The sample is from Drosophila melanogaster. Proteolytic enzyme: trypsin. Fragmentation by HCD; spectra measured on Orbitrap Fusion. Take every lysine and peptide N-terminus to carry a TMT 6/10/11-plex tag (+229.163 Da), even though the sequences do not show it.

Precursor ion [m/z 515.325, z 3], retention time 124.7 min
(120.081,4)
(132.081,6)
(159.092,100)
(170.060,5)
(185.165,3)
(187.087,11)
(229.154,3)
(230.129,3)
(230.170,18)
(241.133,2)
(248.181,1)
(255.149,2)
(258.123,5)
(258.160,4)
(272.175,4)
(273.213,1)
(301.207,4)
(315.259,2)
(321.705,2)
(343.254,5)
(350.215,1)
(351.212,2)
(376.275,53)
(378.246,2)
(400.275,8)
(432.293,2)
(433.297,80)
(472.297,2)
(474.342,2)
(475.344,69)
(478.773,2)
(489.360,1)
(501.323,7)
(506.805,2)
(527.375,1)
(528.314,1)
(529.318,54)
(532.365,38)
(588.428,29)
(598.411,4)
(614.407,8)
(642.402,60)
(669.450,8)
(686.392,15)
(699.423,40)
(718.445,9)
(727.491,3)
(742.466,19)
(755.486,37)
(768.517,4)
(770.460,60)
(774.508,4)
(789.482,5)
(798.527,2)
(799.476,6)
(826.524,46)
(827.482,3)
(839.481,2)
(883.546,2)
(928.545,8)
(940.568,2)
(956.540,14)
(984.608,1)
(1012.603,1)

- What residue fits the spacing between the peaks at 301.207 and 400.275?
  The gap amounts to 99.068; the matching residue is valine (V) at residue mass 99.068.

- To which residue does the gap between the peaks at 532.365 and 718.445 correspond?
  The difference is 186.080, which corresponds to tryptophan (W), residue mass 186.079.

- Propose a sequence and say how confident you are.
  AVEILAWVGK
Confidence in the match: confident

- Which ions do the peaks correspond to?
  immonium W = 159.092, y2 = 433.297, b4 = 642.402, b3 = 529.318, y1 = 376.275, b6 = 826.524, y3 = 532.365, b5 = 755.486, cleaved tag = 230.170, y4 = 718.445, a4 = 614.407, b2 = 400.275, a3 = 501.323, y5 = 789.482, internal AW = 258.123, b1 = 301.207, internal AW-28 = 230.129, a5 = 727.491, a6 = 798.527, y4-17^2 = 351.212, a1 = 273.213, b7 = 1012.603, a7 = 984.608

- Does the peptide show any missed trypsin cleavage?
  Zero.

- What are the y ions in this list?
  y1, y2, y3, y4 and y5.

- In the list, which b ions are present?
  b1, b2, b3, b4, b5, b6 and b7.

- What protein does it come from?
  MMS19 nucleotide excision repair protein (Mms19, Q95U54), residues 730 to 739.